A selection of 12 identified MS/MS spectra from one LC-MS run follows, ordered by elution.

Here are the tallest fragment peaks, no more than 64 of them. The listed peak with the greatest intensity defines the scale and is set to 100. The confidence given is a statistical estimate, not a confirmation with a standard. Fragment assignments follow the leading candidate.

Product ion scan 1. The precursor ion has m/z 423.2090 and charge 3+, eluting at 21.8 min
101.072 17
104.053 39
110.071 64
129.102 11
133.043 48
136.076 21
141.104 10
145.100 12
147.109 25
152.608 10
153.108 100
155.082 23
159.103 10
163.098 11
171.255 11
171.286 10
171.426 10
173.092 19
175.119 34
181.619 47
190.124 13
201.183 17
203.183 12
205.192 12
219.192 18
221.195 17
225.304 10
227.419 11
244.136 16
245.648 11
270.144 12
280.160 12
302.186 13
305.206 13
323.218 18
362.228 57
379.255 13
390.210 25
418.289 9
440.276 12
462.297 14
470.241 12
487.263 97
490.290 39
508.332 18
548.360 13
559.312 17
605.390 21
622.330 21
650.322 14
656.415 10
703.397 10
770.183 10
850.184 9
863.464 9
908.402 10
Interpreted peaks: 175.12 [y1], 390.21 [y4], 487.26 [y5], 244.14 [y5²⁺], 490.29 [b2], 650.32 [b3], 470.24 [y5-NH3], 462.30 [a2], 622.33 [a3], 101.07 [Q immonium], 104.05 [M immonium], 133.04 [C(cam) immonium]
Interpretation: [iTRAQ8plex]-GQC[Carbamidomethyl]MPGASR
Probability correct: 0.99
Modifications: an iTRAQ 8-plex tag on the N-terminus and carbamidomethylation on C3; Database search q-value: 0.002; Neutral mass: 1266.605 Da

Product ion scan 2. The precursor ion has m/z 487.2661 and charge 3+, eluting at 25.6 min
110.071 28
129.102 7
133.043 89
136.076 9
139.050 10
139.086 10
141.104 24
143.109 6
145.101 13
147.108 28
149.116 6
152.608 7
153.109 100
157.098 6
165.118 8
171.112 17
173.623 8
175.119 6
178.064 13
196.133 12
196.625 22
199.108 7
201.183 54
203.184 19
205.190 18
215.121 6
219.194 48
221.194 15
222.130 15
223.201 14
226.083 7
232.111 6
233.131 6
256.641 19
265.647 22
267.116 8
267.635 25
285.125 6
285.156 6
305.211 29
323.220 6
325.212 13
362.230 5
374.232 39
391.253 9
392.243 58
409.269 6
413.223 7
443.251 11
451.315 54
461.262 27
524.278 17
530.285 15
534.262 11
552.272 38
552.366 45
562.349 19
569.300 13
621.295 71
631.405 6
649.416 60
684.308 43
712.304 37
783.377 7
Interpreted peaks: 451.32 [y1], 552.37 [y2], 649.42 [y3], 325.21 [y3²⁺], 392.24 [b1], 552.27 [b2], 712.30 [b3], 631.41 [y3-H2O], 534.26 [b2-H2O], 524.28 [a2], 684.31 [a3], 133.04 [C(cam) immonium], 305.21 [cleaved tag]
Interpretation: [iTRAQ8plex]-SC[Carbamidomethyl]C[Carbamidomethyl]VPTK[iTRAQ8plex]
Probability correct: 0.99
Modifications: an iTRAQ 8-plex tag on the N-terminus, carbamidomethylation on C2, carbamidomethylation on C3 and an iTRAQ 8-plex tag on K7; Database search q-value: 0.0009; Neutral mass: 1458.776 Da

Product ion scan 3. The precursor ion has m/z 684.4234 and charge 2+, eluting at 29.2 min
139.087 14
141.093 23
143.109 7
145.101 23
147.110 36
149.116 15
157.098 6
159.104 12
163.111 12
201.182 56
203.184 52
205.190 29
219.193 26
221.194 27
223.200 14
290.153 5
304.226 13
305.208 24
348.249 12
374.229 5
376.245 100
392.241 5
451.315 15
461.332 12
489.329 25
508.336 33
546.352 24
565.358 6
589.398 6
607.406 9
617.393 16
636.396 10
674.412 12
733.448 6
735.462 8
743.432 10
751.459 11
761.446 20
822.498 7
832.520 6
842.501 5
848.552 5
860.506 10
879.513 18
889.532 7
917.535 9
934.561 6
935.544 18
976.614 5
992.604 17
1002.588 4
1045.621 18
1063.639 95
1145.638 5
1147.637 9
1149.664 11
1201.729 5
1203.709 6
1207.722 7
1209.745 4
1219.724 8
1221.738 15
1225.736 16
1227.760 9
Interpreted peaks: 451.32 [y1], 508.34 [y2], 607.41 [y3], 751.46 [y5], 822.50 [y6], 879.51 [y7], 992.60 [y8], 376.25 [b1], 489.33 [b2], 546.35 [b3], 617.39 [b4], 674.41 [b5], 761.45 [b6], 860.51 [b7], 917.54 [b8], 589.40 [y3-H2O], 733.45 [y5-H2O], 743.43 [b6-H2O], 842.50 [b7-H2O], 348.25 [a1], 461.33 [a2], 832.52 [a7], 889.53 [a8]
Interpretation: [iTRAQ8plex]-ALGAGSVGK[iTRAQ8plex]
Probability correct: 0.99
Modifications: an iTRAQ 8-plex tag on the N-terminus and an iTRAQ 8-plex tag on K9; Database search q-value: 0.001; Neutral mass: 1366.832 Da

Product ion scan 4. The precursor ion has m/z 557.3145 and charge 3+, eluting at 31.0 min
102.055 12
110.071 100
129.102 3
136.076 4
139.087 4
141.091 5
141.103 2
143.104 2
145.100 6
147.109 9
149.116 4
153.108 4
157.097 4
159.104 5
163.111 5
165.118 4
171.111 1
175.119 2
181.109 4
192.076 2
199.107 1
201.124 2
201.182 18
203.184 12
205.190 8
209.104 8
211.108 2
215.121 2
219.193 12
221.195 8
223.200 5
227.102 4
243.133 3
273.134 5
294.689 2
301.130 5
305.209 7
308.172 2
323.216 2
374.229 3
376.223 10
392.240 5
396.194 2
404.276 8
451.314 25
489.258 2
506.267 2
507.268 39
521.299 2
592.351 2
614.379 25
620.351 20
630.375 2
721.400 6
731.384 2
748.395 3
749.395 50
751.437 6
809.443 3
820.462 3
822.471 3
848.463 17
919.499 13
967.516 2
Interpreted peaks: 451.31 [y1], 614.38 [y2], 751.44 [y3], 376.22 [y3²⁺], 822.47 [y4], 392.24 [b1], 507.27 [b2], 620.35 [b3], 749.40 [b4], 848.46 [b5], 919.50 [b6], 489.26 [b2-H2O], 731.38 [b4-H2O], 592.35 [a3], 721.40 [a4], 820.46 [a5], 171.11 [int. VA], 181.11 [int. AH-CO], 209.10 [int. AH], 243.13 [int. LE], 273.13 [int. HY-CO], 301.13 [int. HY], 308.17 [int. VAH], 102.06 [E immonium], 110.07 [H immonium], 136.08 [Y immonium], 305.21 [cleaved tag]
Interpretation: [iTRAQ8plex]-SDLEVAHYK[iTRAQ8plex]
Probability correct: 0.99
Modifications: an iTRAQ 8-plex tag on the N-terminus and an iTRAQ 8-plex tag on K9; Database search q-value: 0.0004; Neutral mass: 1668.922 Da

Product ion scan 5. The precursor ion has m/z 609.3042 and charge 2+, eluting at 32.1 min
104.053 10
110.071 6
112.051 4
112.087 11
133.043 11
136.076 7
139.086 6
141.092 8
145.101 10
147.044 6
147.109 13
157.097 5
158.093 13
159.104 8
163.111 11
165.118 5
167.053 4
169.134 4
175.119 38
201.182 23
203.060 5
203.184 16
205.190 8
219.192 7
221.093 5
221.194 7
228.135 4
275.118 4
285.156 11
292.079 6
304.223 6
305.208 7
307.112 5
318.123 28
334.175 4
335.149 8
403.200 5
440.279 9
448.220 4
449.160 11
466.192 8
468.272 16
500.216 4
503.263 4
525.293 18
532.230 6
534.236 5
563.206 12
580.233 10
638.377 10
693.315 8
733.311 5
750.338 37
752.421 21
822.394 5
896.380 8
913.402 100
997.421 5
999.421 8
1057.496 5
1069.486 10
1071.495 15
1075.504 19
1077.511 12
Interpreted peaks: 175.12 [y1], 335.15 [y2], 466.19 [y3], 580.23 [y4], 693.32 [y5], 750.34 [y6], 468.27 [b1], 525.29 [b2], 638.38 [b3], 752.42 [b4], 158.09 [y1-NH3], 318.12 [y2-NH3], 449.16 [y3-NH3], 563.21 [y4-NH3], 733.31 [y6-NH3], 440.28 [a1], 285.16 [int. GLN], 104.05 [M immonium], 112.09 [R-NH3 immonium], 133.04 [C(cam) immonium], 136.08 [Y immonium]
Interpretation: [iTRAQ8plex]-YGLNMC[Carbamidomethyl]R
Probability correct: 0.99
Modifications: an iTRAQ 8-plex tag on the N-terminus and carbamidomethylation on C6; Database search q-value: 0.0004; Neutral mass: 1216.594 Da

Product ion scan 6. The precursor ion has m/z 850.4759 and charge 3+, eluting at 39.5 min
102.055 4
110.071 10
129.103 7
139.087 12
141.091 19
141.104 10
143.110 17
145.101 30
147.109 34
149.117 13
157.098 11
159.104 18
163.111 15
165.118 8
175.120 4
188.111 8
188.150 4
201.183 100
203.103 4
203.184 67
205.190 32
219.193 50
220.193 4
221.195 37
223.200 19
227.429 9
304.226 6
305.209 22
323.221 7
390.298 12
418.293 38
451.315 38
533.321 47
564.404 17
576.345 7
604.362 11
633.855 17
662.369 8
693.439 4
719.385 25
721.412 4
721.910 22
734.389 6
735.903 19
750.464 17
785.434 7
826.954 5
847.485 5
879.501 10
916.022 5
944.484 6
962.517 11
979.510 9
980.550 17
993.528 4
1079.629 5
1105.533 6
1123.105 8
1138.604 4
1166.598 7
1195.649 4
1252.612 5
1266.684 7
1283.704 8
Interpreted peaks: 451.32 [y1], 564.40 [y2], 693.44 [y3], 750.46 [y4], 879.50 [y5], 980.55 [y6], 1079.63 [y7], 1283.70 [y9], 916.02 [y11²⁺], 418.29 [b1], 533.32 [b2], 604.36 [b3], 719.39 [b4], 576.35 [b5²⁺], 633.86 [b6²⁺], 662.37 [b7²⁺], 735.90 [b8²⁺], 785.43 [b9²⁺], 993.53 [b13²⁺], 1266.68 [y9-NH3], 826.95 [b10-H2O²⁺], 390.30 [a1], 102.06 [E immonium], 305.21 [cleaved tag]
Interpretation: [iTRAQ8plex]-IDADK[iTRAQ8plex]DGFVTEGELK[iTRAQ8plex]
Probability correct: 0.99
Modifications: an iTRAQ 8-plex tag on the N-terminus, an iTRAQ 8-plex tag on K5 and an iTRAQ 8-plex tag on K15; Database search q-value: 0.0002; Neutral mass: 2548.406 Da

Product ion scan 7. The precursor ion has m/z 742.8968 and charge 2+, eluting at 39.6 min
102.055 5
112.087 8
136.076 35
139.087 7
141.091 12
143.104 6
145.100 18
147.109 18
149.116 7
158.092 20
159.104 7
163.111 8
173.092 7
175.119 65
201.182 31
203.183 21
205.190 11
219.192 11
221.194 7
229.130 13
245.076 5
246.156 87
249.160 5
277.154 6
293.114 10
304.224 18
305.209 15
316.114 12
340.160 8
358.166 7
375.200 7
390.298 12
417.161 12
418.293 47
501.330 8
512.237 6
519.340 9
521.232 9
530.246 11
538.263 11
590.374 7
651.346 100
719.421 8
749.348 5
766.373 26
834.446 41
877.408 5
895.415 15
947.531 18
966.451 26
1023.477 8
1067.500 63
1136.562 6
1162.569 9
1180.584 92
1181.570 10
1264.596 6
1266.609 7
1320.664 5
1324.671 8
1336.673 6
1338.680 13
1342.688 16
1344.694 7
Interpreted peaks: 175.12 [y1], 246.16 [y2], 375.20 [y3], 538.26 [y4], 651.35 [y5], 766.37 [y6], 895.42 [y7], 966.45 [y8], 1067.50 [y9], 418.29 [b1], 519.34 [b2], 590.37 [b3], 719.42 [b4], 834.45 [b5], 947.53 [b6], 158.09 [y1-NH3], 229.13 [y2-NH3], 358.17 [y3-NH3], 521.23 [y4-NH3], 749.35 [y6-NH3], 877.41 [y7-H2O], 501.33 [b2-H2O], 390.30 [a1], 173.09 [int. TA], 245.08 [int. ED], 249.16 [int. LY-CO], 277.15 [int. LY], 293.11 [int. YE], 316.11 [int. AED], 417.16 [int. TAED], 102.06 [E immonium], 112.09 [R-NH3 immonium], 136.08 [Y immonium]
Interpretation: [iTRAQ8plex]-LTAEDLYEAR
Probability correct: 0.99
Modifications: an iTRAQ 8-plex tag on the N-terminus; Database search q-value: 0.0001; Neutral mass: 1483.779 Da

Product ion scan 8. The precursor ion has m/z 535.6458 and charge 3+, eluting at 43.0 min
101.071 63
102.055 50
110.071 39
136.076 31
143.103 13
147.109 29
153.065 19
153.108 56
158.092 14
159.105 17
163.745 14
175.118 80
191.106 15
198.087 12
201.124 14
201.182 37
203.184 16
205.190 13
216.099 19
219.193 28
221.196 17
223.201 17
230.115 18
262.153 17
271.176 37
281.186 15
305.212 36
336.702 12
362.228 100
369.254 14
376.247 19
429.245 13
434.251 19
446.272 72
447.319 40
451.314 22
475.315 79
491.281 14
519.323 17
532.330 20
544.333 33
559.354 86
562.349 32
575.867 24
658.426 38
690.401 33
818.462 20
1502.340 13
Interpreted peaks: 175.12 [y1], 446.27 [y4], 559.35 [y5], 658.43 [y6], 362.23 [b1], 475.32 [b2], 562.35 [b3], 690.40 [b4], 818.46 [b5], 158.09 [y1-NH3], 271.18 [y2-NH3], 429.25 [y4-NH3], 544.33 [b3-H2O], 447.32 [a2], 198.09 [int. SQ-H2O], 201.12 [int. LS], 216.10 [int. SQ], 101.07 [Q immonium], 102.06 [E immonium], 305.21 [cleaved tag]
Interpretation: [iTRAQ8plex]-GLSQQEVISALR
Probability correct: 0.99
Modifications: an iTRAQ 8-plex tag on the N-terminus; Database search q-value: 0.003; Neutral mass: 1603.916 Da

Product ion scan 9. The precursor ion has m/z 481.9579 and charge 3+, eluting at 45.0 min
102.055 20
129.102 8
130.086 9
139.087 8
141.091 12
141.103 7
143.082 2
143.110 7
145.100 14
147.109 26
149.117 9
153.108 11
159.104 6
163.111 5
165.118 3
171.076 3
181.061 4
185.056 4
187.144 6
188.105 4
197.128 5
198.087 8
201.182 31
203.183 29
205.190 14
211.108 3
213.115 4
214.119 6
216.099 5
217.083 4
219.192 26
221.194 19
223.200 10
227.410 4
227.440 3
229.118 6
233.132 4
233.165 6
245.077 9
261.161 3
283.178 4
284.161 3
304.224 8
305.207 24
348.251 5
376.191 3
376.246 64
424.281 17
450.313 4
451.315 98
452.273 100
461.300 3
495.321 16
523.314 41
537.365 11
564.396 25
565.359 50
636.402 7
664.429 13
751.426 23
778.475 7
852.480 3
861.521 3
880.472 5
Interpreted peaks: 451.32 [y1], 564.40 [y2], 376.25 [b1], 523.31 [b2], 636.40 [b3], 751.43 [b4], 880.47 [b5], 452.27 [y5-H2O²⁺], 348.25 [a1], 495.32 [a2], 229.12 [int. LD], 245.08 [int. DE], 102.06 [E immonium]
Interpretation: [iTRAQ8plex]-AFLDELK[iTRAQ8plex]
Probability correct: 0.98
Modifications: an iTRAQ 8-plex tag on the N-terminus and an iTRAQ 8-plex tag on K7; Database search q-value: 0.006; Neutral mass: 1442.852 Da

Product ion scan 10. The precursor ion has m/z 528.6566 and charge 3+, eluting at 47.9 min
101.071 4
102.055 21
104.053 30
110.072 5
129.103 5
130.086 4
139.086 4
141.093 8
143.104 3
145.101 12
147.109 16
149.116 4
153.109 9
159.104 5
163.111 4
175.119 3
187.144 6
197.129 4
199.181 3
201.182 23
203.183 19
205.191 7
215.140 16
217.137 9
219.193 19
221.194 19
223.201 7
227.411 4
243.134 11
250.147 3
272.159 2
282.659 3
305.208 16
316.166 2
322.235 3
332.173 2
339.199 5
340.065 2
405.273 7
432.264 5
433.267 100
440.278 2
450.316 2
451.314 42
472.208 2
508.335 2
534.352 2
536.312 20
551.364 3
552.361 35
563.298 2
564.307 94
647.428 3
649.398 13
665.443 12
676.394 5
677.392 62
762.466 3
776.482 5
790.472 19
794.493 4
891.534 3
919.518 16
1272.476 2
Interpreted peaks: 451.31 [y1], 552.36 [y2], 665.44 [y3], 794.49 [y4], 433.27 [b1], 564.31 [b2], 677.39 [b3], 790.47 [b4], 919.52 [b5], 534.35 [y2-H2O], 647.43 [y3-H2O], 776.48 [y4-H2O], 405.27 [a1], 536.31 [a2], 649.40 [a3], 243.13 [int. LE], 101.07 [Q immonium], 102.06 [E immonium], 104.05 [M immonium], 305.21 [cleaved tag]
Interpretation: [iTRAQ8plex]-QMLLELTK[iTRAQ8plex]
Probability correct: 0.99
Modifications: an iTRAQ 8-plex tag on the N-terminus and an iTRAQ 8-plex tag on K8; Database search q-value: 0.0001; Neutral mass: 1582.948 Da

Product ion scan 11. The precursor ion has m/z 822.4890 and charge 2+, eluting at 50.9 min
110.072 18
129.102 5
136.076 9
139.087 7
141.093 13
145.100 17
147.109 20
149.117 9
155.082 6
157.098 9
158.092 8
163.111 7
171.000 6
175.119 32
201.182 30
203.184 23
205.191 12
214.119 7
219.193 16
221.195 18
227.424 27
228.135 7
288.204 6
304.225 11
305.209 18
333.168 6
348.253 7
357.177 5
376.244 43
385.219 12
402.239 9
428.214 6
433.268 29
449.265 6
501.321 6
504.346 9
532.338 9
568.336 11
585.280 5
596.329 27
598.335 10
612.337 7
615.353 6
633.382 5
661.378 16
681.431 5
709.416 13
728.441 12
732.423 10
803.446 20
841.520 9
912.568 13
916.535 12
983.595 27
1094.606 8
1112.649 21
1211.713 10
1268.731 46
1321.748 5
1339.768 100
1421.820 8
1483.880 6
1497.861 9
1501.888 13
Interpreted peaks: 175.12 [y1], 288.20 [y2], 402.24 [y3], 501.32 [y4], 615.35 [y5], 728.44 [y6], 841.52 [y7], 912.57 [y8], 983.60 [y9], 1112.65 [y10], 1211.71 [y11], 1268.73 [y12], 376.24 [b1], 433.27 [b2], 532.34 [b3], 661.38 [b4], 732.42 [b5], 803.45 [b6], 916.54 [b7], 158.09 [y1-NH3], 385.22 [y3-NH3], 598.34 [y5-NH3], 1339.77 [b11-NH3], 348.25 [a1], 504.35 [a3], 633.38 [a4], 129.10 [int. GV-CO], 157.10 [int. GV], 214.12 [int. NV], 228.14 [int. LN], 357.18 [int. GVEA], 305.21 [cleaved tag]
Interpretation: [iTRAQ8plex]-AGVEAALLNVNLR
Probability correct: 0.99
Modifications: an iTRAQ 8-plex tag on the N-terminus; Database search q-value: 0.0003; Neutral mass: 1642.963 Da

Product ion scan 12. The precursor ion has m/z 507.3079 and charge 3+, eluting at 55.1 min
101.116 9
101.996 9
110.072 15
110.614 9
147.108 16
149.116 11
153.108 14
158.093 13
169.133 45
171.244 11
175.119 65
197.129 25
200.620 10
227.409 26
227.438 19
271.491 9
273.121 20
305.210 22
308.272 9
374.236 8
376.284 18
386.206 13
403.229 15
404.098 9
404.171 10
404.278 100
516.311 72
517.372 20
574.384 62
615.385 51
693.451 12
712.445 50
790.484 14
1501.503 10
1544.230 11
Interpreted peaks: 175.12 [y1], 403.23 [y3], 516.31 [y4], 615.39 [y5], 712.45 [y6], 404.28 [b1], 517.37 [b2], 574.38 [b3], 158.09 [y1-NH3], 273.12 [y2-NH3], 386.21 [y3-NH3], 790.48 [b5-H2O], 376.28 [a1], 169.13 [int. PV-CO], 197.13 [int. PV], 305.21 [cleaved tag]
Interpretation: [iTRAQ8plex]-VLGFSPVIIDR
Probability correct: 0.99
Modifications: an iTRAQ 8-plex tag on the N-terminus; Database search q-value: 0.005; Neutral mass: 1518.902 Da

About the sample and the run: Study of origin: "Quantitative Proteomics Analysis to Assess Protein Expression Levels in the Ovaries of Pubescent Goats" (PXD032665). Sample species: Capra hircus. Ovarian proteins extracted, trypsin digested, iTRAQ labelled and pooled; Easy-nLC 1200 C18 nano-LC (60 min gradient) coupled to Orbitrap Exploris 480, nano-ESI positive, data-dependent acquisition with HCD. The sample: strain: Anhui white goat; material: ovary; itraq mix: prepubertal and pubertal ovaries. Proteolytic enzyme: trypsin.